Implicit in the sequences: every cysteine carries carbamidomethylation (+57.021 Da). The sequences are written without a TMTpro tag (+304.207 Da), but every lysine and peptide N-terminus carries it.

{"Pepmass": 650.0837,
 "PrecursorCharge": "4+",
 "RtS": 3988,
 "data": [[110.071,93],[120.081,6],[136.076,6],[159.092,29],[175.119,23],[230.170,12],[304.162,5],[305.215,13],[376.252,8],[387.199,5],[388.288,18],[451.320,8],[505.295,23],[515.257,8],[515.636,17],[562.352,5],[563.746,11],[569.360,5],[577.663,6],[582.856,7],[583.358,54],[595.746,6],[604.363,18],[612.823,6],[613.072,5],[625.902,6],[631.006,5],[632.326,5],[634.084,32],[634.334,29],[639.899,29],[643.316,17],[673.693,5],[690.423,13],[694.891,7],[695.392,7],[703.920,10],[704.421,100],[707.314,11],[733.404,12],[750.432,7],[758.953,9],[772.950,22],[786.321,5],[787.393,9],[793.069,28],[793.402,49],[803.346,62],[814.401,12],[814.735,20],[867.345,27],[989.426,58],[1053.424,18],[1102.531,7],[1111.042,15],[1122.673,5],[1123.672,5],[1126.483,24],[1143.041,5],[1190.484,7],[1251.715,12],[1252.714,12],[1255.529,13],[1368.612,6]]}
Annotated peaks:
175.12 → y1
304.16 → y2
707.31 → y5
867.35 → y6
1053.42 → y7
1190.48 → y8
595.75 → y8 2+
376.25 → b1
505.30 → b2
604.36 → b3
733.40 → b4
583.36 → b5 2+
639.90 → b6 2+
704.42 → b7 2+
772.95 → b8 2+
515.64 → b8 3+
577.66 → b9 3+
631.01 → b10 3+
673.69 → b11 3+
387.20 → y3-CH4SO
515.26 → y4-CH4SO
643.32 → y5-CH4SO
803.35 → y6-CH4SO
989.43 → y7-CH4SO
1126.48 → y8-CH4SO
563.75 → y8-CH4SO 2+
1255.53 → y9-CH4SO
1368.61 → y10-CH4SO
1102.53 → y14-H2O 2+
634.08 → precursor-CH4SO 4+
562.35 → int EK
110.07 → immonium H
159.09 → immonium W
305.22 → cleaved tag
634.33 → precursor-CH4SO 4+ 13C
Proposed sequence: AEVEKLEHWCQQM(ox)ER
Confidence in the match: confident
Formula: C99[13C]14H179N27[15N]4O34S2
Calculated monoisotopic mass: 2596.3023 Da
Intensity explained: 72%
Cleavages seen: 13 of 14
Protein: Disks large-associated protein 3 (Dlgap3, Q6PFD5)
Organism: Mus musculus
Measured neutral mass: 2596.306 Da

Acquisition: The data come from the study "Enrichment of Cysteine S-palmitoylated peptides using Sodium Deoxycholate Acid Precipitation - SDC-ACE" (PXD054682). The study's record names Acyrthosiphon pisum and Mus musculus. Experimental condition: material: tissue membrane protein fraction (pooled TMT mix of six tissues); tmt channels: kidney, heart, brain, liver, brown adipose tissue, white adipose tissue (2 replicates each), tissue mixture; extract: SDC-ACE enriched de-palmitoylated peptides; method: TMTpro labelling, high pH RP fractionation, Orbitrap Exploris 480, HCD; fraction: high pH fraction 05. Protease for the digest: trypsin. Fragmentation = HCD.